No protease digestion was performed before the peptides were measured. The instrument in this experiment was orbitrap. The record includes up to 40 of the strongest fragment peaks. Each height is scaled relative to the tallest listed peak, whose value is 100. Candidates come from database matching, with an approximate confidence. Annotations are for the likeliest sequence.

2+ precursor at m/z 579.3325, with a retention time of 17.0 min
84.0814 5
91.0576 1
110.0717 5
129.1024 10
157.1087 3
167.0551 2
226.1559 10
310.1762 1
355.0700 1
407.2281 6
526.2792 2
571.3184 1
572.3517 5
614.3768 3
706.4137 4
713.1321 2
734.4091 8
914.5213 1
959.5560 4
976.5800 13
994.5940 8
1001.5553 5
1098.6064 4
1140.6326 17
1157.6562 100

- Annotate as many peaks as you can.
  310.1762 (y2) | 407.2281 (y3) | 914.5213 (y7) | 1001.5553 (y8) | 614.3768 (b5) | 976.5800 (b8) | 526.2792 (y4-H2O) | 734.4091 (b6-NH3) | 959.5560 (b8-NH3) | 1157.6562 (p) | 84.0814 (imm. K-NH3) | 110.0717 (imm. H)

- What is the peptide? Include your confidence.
  RSLTRHPKY
Chance of being right: 99%

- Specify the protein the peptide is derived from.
  mRNA decay activator protein ZFP36L1 (ZFP36L1, Q07352), residues 145 to 153; it is shared, with other genes numbering 1.

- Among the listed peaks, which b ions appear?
  b5 and b8.

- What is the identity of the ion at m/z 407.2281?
  mz=407.2281; ion=y3; description=the last 3 residues (PKY), charge 1+

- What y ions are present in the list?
  y2, y3, y7 and y8.